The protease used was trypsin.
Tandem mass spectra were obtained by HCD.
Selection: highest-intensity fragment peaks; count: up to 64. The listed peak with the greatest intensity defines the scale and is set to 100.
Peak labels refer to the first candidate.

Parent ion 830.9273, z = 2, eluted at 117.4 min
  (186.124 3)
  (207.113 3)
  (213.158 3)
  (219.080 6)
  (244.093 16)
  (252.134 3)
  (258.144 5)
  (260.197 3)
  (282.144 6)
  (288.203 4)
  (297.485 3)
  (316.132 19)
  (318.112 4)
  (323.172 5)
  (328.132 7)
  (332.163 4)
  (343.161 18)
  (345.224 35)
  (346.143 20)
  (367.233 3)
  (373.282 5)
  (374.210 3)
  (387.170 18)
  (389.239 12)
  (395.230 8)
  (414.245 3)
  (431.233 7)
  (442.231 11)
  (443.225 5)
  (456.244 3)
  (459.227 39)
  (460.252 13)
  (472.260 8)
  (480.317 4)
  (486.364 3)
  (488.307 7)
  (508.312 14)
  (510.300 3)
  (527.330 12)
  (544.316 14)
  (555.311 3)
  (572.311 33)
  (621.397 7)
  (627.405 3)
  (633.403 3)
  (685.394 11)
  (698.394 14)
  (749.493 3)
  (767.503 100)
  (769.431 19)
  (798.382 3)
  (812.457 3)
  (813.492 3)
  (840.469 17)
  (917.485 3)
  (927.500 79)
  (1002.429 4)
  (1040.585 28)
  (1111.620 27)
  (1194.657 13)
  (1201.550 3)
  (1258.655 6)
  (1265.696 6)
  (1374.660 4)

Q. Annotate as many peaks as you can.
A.
- y5+, 527.330
- y7+ +GN, 698.394
- y8+ +A, 769.431
- y9+ +A, 840.469
- y10+ +S, 927.500
- y11+ +I, 1040.585
- y12+ +A, 1111.620
- y13+ +M[+15.9949], 1258.655
- b3+ +FSP, 332.163
- y5-NH3+, 510.300
- y13-CH4SO+, 1194.657
- y14-CH4SO+, 1265.696
- a2+, 207.113
- internal PAM[+15.9949], 316.132
- internal PAM[+15.9949]A, 387.170

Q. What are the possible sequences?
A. FSPAM[+15.9949]AISAAGNPALAR (confidence 0.99)

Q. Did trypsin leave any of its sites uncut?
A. No site was missed.

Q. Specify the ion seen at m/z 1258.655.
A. Ion y13+ is the peak at m/z 1258.655: the last 13 residues (MAISAAGNPALAR), charge 1+.